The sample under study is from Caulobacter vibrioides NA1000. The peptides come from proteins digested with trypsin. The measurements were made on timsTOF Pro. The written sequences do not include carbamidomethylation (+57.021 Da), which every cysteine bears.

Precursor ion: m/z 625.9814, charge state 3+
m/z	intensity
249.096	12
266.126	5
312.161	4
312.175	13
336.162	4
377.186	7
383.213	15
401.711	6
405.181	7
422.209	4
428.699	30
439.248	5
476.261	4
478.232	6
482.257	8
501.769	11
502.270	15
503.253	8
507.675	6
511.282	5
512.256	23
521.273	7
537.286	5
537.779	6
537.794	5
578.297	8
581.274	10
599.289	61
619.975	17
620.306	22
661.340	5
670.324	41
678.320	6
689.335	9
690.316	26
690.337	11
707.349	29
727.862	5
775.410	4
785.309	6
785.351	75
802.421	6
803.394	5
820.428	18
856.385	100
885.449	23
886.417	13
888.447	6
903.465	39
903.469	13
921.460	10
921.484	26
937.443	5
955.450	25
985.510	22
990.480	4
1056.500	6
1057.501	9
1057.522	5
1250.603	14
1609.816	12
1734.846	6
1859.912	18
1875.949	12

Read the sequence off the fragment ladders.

For the precursor at m/z 625.9814 in charge state 3+, the neutral mass is 1874.922 Da.

y ions: C-terminus first, starting mass water plus a proton (19.018):
y2 312.175: +293.157 = tentatively H + R, order unknown
y3 383.213: +71.038 = A
y4 512.256: +129.043 = E
y5 599.289: +87.033 = S
y6 670.324: +71.035 = A
y7 785.351: +115.027 = D
y8 856.385: +71.034 = A
y9 955.450: +99.065 = V
y10 1056.500: +101.050 = T
Taking the last y ion from MH+ leaves 819.43 = an unresolved gap

b series (read from the N-terminus; start 1.007, a proton):
b2 266.126: +265.119 = tentatively H + Q, order unknown
b 422.209: +156.083 = tentatively R, or G + V, order unknown
b 521.273: +99.064 = V
b 578.297: +57.024 = G
b 707.349: +129.052 = E
b 820.428: +113.079 = L/I
b 921.484: +101.056 = T

From these steps alone: {265.119}{156.083}VGELTVADASEA{293.157}. Each L may be isoleucine.

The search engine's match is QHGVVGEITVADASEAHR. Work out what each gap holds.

Gap 265.119 -> QH (265.117)
Gap 156.083 -> GV (156.090)
Gap 293.157 -> HR (293.160)
The peptide's calculated mass is 1874.923 Da.

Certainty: confident
Labelled peaks: y8 (856.385); y7 (785.351); y5 (599.289); y6 (670.324); y8(2+) (428.699); b7 (707.349); b7-NH3 (690.316); b9 (921.484); y9 (955.450); y4 (512.256); precursor-NH3(3+) (620.306); b8 (820.428); precursor-H2O(3+) (619.975); b10-NH3(2+) (502.270); y3 (383.213); b9-H2O (903.469); y2 (312.175); b2-NH3 (249.096); b10-H2O(2+) (501.769); y5-H2O (581.274); b7-H2O (689.335); b6 (578.297); b4-NH3 (405.181); b5 (521.273); y9(2+) (478.232); y13(2+) (678.320); b11-NH3(2+) (537.779); y10 (1056.500); b8-H2O(2+) (401.711); b8-H2O (802.421); b8-NH3 (803.394); b2 (266.126); y9-H2O (937.443); b11-H2O(2+) (537.286); y14(2+) (727.862); b4 (422.209)